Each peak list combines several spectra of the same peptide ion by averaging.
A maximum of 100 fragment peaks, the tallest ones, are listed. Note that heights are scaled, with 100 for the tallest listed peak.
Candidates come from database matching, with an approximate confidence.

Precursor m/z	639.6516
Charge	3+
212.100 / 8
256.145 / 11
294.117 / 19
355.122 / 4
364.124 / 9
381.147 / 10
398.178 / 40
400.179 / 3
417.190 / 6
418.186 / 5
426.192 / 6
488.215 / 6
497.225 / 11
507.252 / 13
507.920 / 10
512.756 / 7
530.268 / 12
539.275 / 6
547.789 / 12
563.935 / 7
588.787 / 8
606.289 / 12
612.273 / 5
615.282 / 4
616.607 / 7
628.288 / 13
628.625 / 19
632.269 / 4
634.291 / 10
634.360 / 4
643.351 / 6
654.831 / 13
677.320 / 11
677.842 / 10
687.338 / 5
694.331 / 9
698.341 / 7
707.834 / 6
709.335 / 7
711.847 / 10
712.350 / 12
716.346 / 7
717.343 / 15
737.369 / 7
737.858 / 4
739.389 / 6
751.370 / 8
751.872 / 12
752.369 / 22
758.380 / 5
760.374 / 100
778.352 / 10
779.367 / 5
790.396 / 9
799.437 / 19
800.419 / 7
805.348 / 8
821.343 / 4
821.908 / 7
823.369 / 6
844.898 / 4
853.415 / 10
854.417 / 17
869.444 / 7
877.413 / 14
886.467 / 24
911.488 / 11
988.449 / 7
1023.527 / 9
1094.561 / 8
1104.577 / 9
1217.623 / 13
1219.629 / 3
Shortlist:
1) NPWPNVDAHSGVLLNHF: 0.99
Modifications: none | Chemical formula: C88H125N25O24 | Intensity explained: 54% | Backbone bonds with an ion: 11 of 16
Assignments: 212.100 -> b(2), 381.147 -> b(3)-17, 398.178 -> b(3), 400.179 -> int. NVDA, 417.190 -> y(3), 426.192 -> int. PNVD, 497.225 -> int. PNVDA, 507.252 -> y(14)^3, 530.268 -> y(4), 539.275 -> y(10)-17^2, 547.789 -> y(10)^2, 634.291 -> int. PNVDAH, 643.351 -> y(5), 654.831 -> y(12)^2, 694.331 -> b(13)^2, 711.847 -> y(13)^2, 712.350 -> y(13)^2 isotope, 751.370 -> y(14)-18^2, 751.872 -> y(14)-17^2, 752.369 -> y(14)-17^2 isotope, 760.374 -> y(14)^2, 799.437 -> y(7), 805.348 -> b(7)-18, 823.369 -> b(7), 844.898 -> y(15)-17^2, 853.415 -> y(15)^2, 869.444 -> y(8)-17, 886.467 -> y(8), 1023.527 -> y(9), 1094.561 -> y(10)

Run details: The analysed material came from Zea mays. Dissociation method: CID.